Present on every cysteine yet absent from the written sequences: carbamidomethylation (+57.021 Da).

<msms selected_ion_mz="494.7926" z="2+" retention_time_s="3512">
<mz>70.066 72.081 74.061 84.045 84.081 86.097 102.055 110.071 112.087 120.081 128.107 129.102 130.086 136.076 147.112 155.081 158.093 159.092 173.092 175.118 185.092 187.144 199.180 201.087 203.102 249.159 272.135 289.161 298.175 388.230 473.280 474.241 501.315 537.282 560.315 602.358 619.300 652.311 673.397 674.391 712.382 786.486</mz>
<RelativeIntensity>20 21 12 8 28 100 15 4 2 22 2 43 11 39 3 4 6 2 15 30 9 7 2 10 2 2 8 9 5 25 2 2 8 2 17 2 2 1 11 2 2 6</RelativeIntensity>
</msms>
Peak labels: 175.12 y_1+, 289.16 y_3+, 473.28 y_5+, 560.32 y_6+, 673.40 y_7+, 786.49 y_8+, 203.10 b_2+, 158.09 y_1-NH3+, 272.14 y_3-NH3+, 185.09 b_2-H2O+, 298.18 b_3-H2O+, 74.06 a_1+, 86.10 immonium L/I, 112.09 immonium R-NH3
Leading candidate: TTLLSALGGR, probability 99%
Mass error: -0.7 ppm; Precursor neutral mass: 987.571 Da

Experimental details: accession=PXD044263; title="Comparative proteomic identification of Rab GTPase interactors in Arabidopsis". Biological source: Arabidopsis thaliana. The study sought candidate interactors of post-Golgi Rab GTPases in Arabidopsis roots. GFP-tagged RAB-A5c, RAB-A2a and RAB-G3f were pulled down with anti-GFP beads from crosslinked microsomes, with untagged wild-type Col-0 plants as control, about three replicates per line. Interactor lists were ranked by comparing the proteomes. Recorded for this sample: strain: Col-0; material: roots; treatment: naphthyl acetic acid; dose: 5 µM; time: 3 days after treatment (17 days growth); medium: 0.3x Murashige and Skoog, 1% sucrose, liquid; extract: anti-GFP co-immunoprecipitation of crosslinked microsomes. Proteolysis: trypsin. The peptides were measured on Q Exactive.